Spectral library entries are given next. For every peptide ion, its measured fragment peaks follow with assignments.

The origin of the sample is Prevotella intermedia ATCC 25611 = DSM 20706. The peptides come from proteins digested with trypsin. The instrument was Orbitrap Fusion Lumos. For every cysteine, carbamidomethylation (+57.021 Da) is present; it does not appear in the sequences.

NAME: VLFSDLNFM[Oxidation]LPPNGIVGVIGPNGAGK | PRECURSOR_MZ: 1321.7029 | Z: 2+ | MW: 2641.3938
m/z	Intensität	Zuordnung
115.188	33
116.070	28
120.081	75	imm(F)
120.759	34
129.102	82	y1-H2O
131.881	32
136.068	35
147.113	69	y1
160.159	42
167.458	47
181.041	50
197.183	49
204.134	67	y2
213.160	104	b2
219.116	60
224.402	42
257.707	47
332.193	130	y4
350.134	118	int(FSD)
352.161	60
366.176	58	int(PPNG)
380.157	57
409.153	75	int(NFM[Oxidation])
463.219	78	int(LFSD)
479.262	184	int(PPNGI)
543.290	199	y6
544.286	88
550.336	75
562.289	67	b5
577.263	75
578.328	178	int(PPNGIV)
583.287	67	y7-NH3
600.310	731	y7
630.352	88
635.351	112
662.691	54
706.427	84
713.394	417	y8
717.393	92
724.409	68
734.419	287
791.436	54
847.505	298
869.484	324	y10
936.481	124	b8
968.553	216	y11
1115.620	57
1122.387	67
1138.652	87	y13
1324.610	61
1349.758	126	y15
1428.801	93
1429.783	137	y16-NH3
1446.807	999	y16
1560.411	67
1991.642	62
How sure: near certain, 99%

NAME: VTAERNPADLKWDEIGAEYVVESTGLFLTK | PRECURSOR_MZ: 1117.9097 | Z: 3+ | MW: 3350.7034
m/z	Intensität	Zuordnung
120.080	62	imm(F)
129.102	272	y1-H2O
136.075	52	imm(Y)
147.113	55	y1
159.091	129	imm(W)
173.128	44	a2
178.243	70
183.113	32	b2-H2O
201.123	61	b2
248.161	140	y2
254.150	42	b3-H2O
258.109	45	int(GAE)
302.114	76	int(WD)
359.193	36	int(STGL)
361.245	91	y3
414.130	34
431.156	82	int(WDE)
477.736	34	b9²⁺
508.314	210	y4
520.241	43
557.305	110	b5
559.253	42	int(KWDE)
617.835	35
619.306	38
621.401	48	y5
643.354	39	a6
671.348	256	b6
678.419	129	y6
682.362	55	b12-H2O²⁺
691.365	76	b12²⁺
748.879	119	b13²⁺
754.345	35
779.465	64	y7
790.891	33
799.403	32
811.444	66	a8
813.403	65	b14²⁺
839.437	161	b8
855.399	35
855.941	46
856.453	67
866.498	166	y8
869.945	42	b15²⁺
933.965	45	b17²⁺
954.465	999	b9
995.539	172	y9
998.493	97	b18²⁺
1067.549	587	b10
1080.024	72	b19²⁺
1084.576	236
1094.610	200	y10
1129.560	68	b20²⁺
1179.099	37	b21²⁺
1193.678	118	y11
1195.644	205	b11
1356.743	137	y12
1467.753	32
1485.784	67	y13
1496.748	82	b13
1556.820	35	y14
1613.844	178	y15
1625.794	35	b14
1626.790	40	b14 M+1
1727.937	42
How sure: near certain, 99%

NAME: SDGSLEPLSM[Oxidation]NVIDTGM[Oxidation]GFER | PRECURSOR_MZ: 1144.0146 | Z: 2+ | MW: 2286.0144
m/z	Intensität	Zuordnung
129.102	90
173.128	82
175.119	299	y1
183.149	294
201.123	105
203.066	105	b2
211.144	193
240.134	122	int(GSL-H2O)
242.077	117	b3-H2O
243.134	168
258.145	89	int(GSL)
260.087	206	b3
298.177	139	int(PLS)
311.099	161
329.109	442	b4-H2O
330.166	87	int(SLE)
347.120	253	b4
349.117	83	int(SM[Oxidation]N)
396.189	83
414.199	117
424.183	123
432.210	176	a5
440.141	94
442.194	294	b5-H2O
445.213	83	int(PLSM[Oxidation])
458.153	106
460.205	175	b5
508.252	290	y4
543.240	95
553.226	151
559.255	112	int(PLSM[Oxidation]N)
571.237	160	b6-H2O
589.247	122	b6
594.325	95
630.329	136
648.310	229	y6-CH4SO
658.325	257	int(PLSM[Oxidation]NV)
712.309	240	y6
749.358	831	y7-CH4SO
813.357	583	y7
817.896	251	y15-CH4SO²⁺
841.398	80
849.896	268	y15²⁺
864.385	510	y8-CH4SO
886.433	119
928.384	566	y8
977.469	658	y9-CH4SO
1041.468	701	y9
1076.538	226	y10-CH4SO
1140.538	184	y10
1190.582	346	y11-CH4SO
1254.581	250	y11
1273.617	192
1337.614	190	y12-CH4SO
1360.651	483
1424.646	446	y13-CH4SO
1488.649	192	y13
1538.739	84
1553.776	97
1570.786	999
1634.782	824	y15-CH4SO
1698.783	254	y15
1699.792	311	y15 M+1
1764.838	91
How sure: near certain, 99%